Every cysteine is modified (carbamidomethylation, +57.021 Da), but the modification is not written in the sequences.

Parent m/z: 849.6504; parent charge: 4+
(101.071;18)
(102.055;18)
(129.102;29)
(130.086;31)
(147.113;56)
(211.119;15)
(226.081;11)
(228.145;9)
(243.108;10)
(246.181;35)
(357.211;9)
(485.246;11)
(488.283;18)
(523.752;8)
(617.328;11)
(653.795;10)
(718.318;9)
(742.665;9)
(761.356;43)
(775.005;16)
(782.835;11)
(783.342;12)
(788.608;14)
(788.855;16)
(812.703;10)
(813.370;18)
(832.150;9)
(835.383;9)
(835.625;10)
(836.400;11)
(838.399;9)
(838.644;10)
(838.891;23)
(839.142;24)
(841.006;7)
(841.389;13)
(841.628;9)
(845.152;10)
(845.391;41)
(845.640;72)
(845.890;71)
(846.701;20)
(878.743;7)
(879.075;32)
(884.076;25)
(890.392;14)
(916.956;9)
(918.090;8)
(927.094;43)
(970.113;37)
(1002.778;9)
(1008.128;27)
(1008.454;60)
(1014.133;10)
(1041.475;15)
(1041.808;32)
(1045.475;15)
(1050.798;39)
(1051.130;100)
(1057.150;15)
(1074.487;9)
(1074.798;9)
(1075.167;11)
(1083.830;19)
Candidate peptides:
  ARQEFEERMEEESQSQGRDLTLEENQVK (prob. 0.99)
Calculated monoisotopic mass: 3394.5695 Da
Mass error: +0.9 ppm
Bonds covered: 17 of 27
Protein match: Structural maintenance of chromosomes protein 1A (SMC1A, Q14683)
Residues: 346-373
Residues whose order the peaks leave open: A1-R2, F5-E6, M9-E10, S13-D19, T21-L22
Matched peaks:
  101.071 immonium Q
  102.055 immonium E
  129.102 y1-H2O+
  130.086 y1-NH3+
  147.113 y1+
  211.119 b2-NH3+
  228.145 b2+
  243.108 int NQ
  246.181 y2+
  357.211 y3-NH3+
  485.246 b4+
  488.283 y4+
  523.752 b8++
  617.328 y5+
  653.795 b10++
  718.318 b11++
  761.356 b6+
  775.005 b19+++
  782.835 b12++
  783.342 b12++ 13C
  812.703 b20+++
  845.152 prec-H2O++++
  845.391 prec-NH3++++
  845.640 prec-NH3++++ 13C
  845.890 prec-NH3++++ 13C2
  879.075 y22+++
  884.076 b22+++
  890.392 b7+
  927.094 b23+++
  970.113 b24+++
  1008.128 b25+++
  1008.454 b25+++ 13C
  1014.133 y25+++
  1050.798 b26+++
  1051.130 b26+++ 13C
  1083.830 b27+++

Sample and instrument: Origin (species): Homo sapiens. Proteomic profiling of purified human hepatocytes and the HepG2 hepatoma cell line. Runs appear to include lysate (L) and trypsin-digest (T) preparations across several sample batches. Sample conditions: method: Q Exactive, LC-MS/MS. Proteolytic enzyme: trypsin. Fragmentation = HCD.